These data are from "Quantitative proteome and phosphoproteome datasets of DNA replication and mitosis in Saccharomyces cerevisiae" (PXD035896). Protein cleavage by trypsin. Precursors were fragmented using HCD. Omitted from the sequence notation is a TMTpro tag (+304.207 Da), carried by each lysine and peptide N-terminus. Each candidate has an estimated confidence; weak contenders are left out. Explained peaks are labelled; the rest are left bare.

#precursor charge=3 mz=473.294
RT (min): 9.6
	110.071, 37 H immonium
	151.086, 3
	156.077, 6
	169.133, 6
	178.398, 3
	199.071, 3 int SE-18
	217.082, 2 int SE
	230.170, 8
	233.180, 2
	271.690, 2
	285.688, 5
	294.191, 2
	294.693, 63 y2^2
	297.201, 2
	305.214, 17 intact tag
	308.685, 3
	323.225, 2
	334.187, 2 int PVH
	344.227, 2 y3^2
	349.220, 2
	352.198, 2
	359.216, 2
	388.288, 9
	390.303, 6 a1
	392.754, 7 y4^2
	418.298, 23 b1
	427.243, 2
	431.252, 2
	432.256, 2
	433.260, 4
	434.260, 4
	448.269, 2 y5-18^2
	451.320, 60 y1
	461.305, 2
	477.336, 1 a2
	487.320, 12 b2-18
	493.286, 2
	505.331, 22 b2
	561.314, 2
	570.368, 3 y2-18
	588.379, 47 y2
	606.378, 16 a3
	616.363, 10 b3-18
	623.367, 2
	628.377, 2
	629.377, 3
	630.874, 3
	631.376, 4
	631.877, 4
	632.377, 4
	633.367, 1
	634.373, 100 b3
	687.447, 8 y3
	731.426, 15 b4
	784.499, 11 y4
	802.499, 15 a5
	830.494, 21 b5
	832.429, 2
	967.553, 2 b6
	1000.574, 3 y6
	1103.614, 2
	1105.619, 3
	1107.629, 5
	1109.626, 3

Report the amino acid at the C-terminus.
It is lysine (K).

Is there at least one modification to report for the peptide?
Nope.

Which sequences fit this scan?
LSEPVHK
Match confidence: confident
Other candidates: none

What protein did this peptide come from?
Non-selective voltage-gated ion channel 1 (POR1, P04840), residues 268 to 274.

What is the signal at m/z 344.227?
m/z 344.227 = y3^2; the last 3 residues (VHK), charge 2+.

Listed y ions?
y1, y2, y3, y4 and y6.

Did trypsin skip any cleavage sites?
None.